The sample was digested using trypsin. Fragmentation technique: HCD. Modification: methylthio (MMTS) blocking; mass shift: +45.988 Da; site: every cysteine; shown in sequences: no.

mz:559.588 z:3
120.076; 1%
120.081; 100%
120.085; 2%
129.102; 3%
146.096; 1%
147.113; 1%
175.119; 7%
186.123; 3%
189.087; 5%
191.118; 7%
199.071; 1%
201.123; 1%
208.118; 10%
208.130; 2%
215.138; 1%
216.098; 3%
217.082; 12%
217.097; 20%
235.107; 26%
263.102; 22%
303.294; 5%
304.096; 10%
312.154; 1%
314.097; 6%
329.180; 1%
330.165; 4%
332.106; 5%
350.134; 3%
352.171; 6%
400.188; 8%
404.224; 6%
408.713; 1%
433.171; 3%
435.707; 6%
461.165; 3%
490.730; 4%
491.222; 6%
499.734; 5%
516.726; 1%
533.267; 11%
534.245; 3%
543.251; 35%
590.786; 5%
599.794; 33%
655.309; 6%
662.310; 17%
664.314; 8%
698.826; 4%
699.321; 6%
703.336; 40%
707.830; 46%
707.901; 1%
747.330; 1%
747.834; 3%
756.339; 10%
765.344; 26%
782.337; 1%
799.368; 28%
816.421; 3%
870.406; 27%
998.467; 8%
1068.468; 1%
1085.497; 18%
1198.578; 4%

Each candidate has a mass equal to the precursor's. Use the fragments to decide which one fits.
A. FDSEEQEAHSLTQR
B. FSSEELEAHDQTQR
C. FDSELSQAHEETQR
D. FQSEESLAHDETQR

FDSELSQAHEETQR, option C.

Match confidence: 0.99
Labelled peaks:
immonium F	120.081
y1	175.119
SE-CO internal	189.087
SE-H2O internal	199.071
LS internal	201.123
SQ internal	216.098
SE internal	217.082
a2	235.107
b2	263.102
SEL-H2O internal	312.154
DSE-H2O internal	314.097
LSQ internal	329.180
SEL internal	330.165
DSE internal	332.106
b3	350.134
y6(2+)	400.188
y3	404.224
y7(2+)	435.707
b4-H2O	461.165
y8-H2O(2+)	490.730
y8-NH3(2+)	491.222
y8(2+)	499.734
y4	533.267
y9-H2O(2+)	534.245
y9(2+)	543.251
y10-H2O(2+)	590.786
y10(2+)	599.794
y11-H2O(2+)	655.309
y5	662.310
y11(2+)	664.314
y12-H2O(2+)	698.826
y12-NH3(2+)	699.321
y12(2+)	707.830
y13-H2O(2+)	756.339
y13(2+)	765.344
y6-NH3	782.337
y6	799.368
y7	870.406
y8	998.467
y9-NH3	1068.468
y9	1085.497
y10	1198.578